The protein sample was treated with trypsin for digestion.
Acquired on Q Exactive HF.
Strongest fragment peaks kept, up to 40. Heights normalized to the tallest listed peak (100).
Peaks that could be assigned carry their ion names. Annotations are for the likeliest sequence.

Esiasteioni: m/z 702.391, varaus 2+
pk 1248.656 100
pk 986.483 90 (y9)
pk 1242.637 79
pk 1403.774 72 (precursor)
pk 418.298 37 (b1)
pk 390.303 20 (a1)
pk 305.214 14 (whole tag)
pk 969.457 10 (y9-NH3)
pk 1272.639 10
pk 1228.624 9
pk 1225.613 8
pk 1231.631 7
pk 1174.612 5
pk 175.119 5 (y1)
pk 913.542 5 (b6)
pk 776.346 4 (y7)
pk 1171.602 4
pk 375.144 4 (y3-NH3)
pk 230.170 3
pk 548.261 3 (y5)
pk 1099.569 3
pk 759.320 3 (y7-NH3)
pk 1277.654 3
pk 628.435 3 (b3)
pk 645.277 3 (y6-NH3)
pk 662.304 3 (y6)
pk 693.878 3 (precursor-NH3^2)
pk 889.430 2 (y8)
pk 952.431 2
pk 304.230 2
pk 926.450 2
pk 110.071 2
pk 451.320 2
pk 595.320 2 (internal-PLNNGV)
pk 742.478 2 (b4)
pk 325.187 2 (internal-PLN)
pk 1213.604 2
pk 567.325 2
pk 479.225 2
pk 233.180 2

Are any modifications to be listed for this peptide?
Yes, the following: a TMTpro tag on the N-terminus and carbamidomethylation on C9.

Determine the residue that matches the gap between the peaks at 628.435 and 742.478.
They sit 114.043 apart, and that matches asparagine (N) (residue mass 114.043).

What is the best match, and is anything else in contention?
#1 (+304.21)-IPLNNGVGC(+57.02)R - 0.99